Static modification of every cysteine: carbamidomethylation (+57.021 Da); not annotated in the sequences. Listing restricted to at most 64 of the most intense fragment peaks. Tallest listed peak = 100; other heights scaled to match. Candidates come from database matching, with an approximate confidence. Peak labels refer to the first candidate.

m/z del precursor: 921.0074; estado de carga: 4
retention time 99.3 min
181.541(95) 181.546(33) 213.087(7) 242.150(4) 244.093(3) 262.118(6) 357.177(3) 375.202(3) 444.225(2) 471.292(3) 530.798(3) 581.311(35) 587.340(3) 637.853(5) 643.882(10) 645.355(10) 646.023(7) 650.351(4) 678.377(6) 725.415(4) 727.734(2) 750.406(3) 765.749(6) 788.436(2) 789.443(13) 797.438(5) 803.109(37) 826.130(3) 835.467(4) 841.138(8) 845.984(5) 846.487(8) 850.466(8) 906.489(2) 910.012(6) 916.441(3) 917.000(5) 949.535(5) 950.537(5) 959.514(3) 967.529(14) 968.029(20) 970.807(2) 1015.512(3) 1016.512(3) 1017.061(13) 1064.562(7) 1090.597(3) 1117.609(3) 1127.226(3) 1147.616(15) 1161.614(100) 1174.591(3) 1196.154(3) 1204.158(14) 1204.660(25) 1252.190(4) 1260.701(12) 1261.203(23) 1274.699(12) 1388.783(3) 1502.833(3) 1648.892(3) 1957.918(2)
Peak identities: 650.351 is y5, 850.466 is y7 +SL, 949.535 is y8 +V, 1064.562 is y9 +D, 1161.614 is y10 +P, 581.311 is y10²⁺, 1274.699 is y11 +L, 637.853 is y11²⁺, 1648.892 is y14 +FNL, 471.292 is b5, 530.798 is b10²⁺, 587.340 is b11²⁺ +I, 643.882 is b12²⁺ +I, 725.415 is b13²⁺ +Y, 789.443 is b14²⁺ +Q, 845.984 is b15²⁺ +L, 910.012 is b16²⁺ +Q, 967.529 is b17²⁺ +D, 645.355 is b17³⁺, 1017.061 is b18²⁺ +V, 678.377 is b18³⁺, 1090.597 is b19²⁺ +F, 1147.616 is b20²⁺ +N, 1204.158 is b21²⁺ +L, 803.109 is b21³⁺, 1260.701 is b22²⁺ +L, 1252.190 is b22-NH3²⁺, 213.087 is internal-PD, 242.150 is internal-QI, 244.093 is internal-QD, 262.118 is internal-FN, 357.177 is internal-LQD, 375.202 is internal-FNL, 846.487 is b15²⁺+i, 950.537 is y8+i, 968.029 is b17²⁺+i, 1204.660 is b21²⁺+i, 1261.203 is b22²⁺+i
Sequence: ATGKLPINHQIIYQLQDVFNLLPDVSLQEFVK (almost certain, 99%)
Modified residues: none; Precursor error: +0.7 ppm; Intensity explained: 69%; Bond coverage: 18 of 31; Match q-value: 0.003; Taxon: Homo sapiens; Measured neutral mass: 3680.000 Da; Specificity: one end was not made by the enzyme; Residues whose order the peaks leave open: A1-L5, P6-Q10, S26-L27, Q28-K32

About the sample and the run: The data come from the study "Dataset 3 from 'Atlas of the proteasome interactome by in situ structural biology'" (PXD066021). Species of origin: Homo sapiens. SDA in situ photo-crosslinking, streptavidin pulldown of RPN11-tagged proteasomes, TEV elution, digestion, peptide SEC then SCX fractionation, Orbitrap Eclipse with FAIMS and BoxCar acquisition. Sample details: strain: HCT116; material: cells; genotype: RPN11 biotin-TEV tagged knock-in; treatment: in situ SDA UV crosslinking. The protease here was trypsin. Analysis was carried out on Orbitrap Eclipse.